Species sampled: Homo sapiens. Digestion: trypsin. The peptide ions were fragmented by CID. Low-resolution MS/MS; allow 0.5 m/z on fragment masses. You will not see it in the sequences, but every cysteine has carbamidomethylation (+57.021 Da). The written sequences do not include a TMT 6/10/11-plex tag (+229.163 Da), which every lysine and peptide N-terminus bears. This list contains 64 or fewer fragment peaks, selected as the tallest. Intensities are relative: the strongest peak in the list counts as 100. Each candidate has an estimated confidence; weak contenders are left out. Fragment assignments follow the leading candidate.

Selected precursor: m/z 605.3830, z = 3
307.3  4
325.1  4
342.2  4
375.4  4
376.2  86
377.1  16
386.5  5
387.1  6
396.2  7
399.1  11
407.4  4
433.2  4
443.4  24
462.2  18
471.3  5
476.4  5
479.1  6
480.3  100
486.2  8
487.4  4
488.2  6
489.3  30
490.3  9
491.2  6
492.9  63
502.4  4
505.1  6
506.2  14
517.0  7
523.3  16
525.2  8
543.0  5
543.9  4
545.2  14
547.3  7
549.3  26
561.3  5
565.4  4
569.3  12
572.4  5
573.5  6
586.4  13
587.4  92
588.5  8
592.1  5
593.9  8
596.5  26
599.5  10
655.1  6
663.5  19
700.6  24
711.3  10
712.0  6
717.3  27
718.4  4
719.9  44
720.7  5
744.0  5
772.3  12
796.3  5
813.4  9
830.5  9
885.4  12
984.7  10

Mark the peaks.
376.2,y1
489.3,y2
717.3,y4
830.5,y5
545.2,b3
772.3,b5
885.4,b6
443.4,b6^2
492.9,b7^2
549.3,b8^2
663.5,b10^2
719.9,b11^2
813.4,y5-17
396.2,b2-18
599.5,precursor-18^3
377.1,y1 isotope
490.3,y2 isotope
718.4,y4 isotope

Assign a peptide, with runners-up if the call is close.
LAMVQLVLNNLK
Estimated confidence: almost certain
Alternative assignments: n/a

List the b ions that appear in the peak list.
b3, b5, b6, b7, b8, b10 and b11.

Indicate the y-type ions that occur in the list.
y1, y2, y4 and y5.

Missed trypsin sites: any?
Zero.

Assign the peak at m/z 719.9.
Peak m/z 719.9 -> b11^2: the first 11 residues (LAMVQLVLNNL), charge 2+.